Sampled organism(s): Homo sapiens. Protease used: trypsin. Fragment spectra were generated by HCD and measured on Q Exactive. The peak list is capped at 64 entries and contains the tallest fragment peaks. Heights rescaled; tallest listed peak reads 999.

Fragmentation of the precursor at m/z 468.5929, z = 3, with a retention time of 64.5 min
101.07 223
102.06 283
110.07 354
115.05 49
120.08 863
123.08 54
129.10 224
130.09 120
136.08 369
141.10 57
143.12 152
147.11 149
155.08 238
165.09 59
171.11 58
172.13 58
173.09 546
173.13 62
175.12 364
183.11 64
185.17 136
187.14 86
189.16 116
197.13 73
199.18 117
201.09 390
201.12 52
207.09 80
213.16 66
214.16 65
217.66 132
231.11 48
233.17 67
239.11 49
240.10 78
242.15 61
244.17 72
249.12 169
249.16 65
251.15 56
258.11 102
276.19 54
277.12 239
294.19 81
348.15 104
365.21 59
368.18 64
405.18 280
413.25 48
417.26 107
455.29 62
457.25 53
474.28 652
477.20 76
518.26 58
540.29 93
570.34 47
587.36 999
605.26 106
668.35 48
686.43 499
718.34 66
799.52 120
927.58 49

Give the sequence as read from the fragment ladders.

Precursor (3+) at m/z 468.5929: neutral mass 1402.757 Da.

The y ladder begins at 19.018 (water plus a proton) and is read from the C-terminus:
y1 175.12: +156.10 = R
y(n) 417.26: +242.14 = a gap that could be E + L/I, or K + N
y(n) 474.28: +57.02 = G
y(n) 587.36: +113.08 = L/I
y(n) 686.43: +99.07 = V
y(n) 799.52: +113.09 = L/I
y(n) 927.58: +128.06 = Q
Whole peptide (MH+) minus the last y ion: 476.18 = a gap, not read here

b series from the N-terminal end, starting value H+ (1.007):
b2 201.09: +200.08 = a gap that could be A + E
b3 348.15: +147.06 = F
b4 477.20: +129.05 = E
b5 605.26: +128.06 = Q
b6 718.34: +113.08 = L/I

Result: <200.08>FEQLVLG<242.14>R, incomplete where a mass is shown. I and L are not distinguished.

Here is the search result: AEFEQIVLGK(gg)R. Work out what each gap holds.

200.08: AE, 200.080 by calculation
242.14: K(gg), 242.138 by calculation
Calculated mass 1402.757 Da; observed 1402.757 Da.

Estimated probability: 99%
Peaks accounted for: imm. Q 101.07; imm. E 102.06; imm. F 120.08; int. LG-28 143.12; int. LG 171.11; a2 173.09; y1 175.12; int. IV-28 185.17; b2 201.09; int. IV 213.16; int. QI-28 214.16; int. EQ-18 240.10; int. QI 242.15; int. EF-28 249.12; int. EQ 258.11; int. EF 277.12; y4^2 294.19; b3 348.15; int. FEQ 405.18; int. LGK(gg) 413.25; y2 417.26; y3-17 457.25; y3 474.28; b4 477.20; int. FEQI 518.26; y4-17 570.34; y4 587.36; b5 605.26; y5 686.43; b6 718.34; y6 799.52; y7 927.58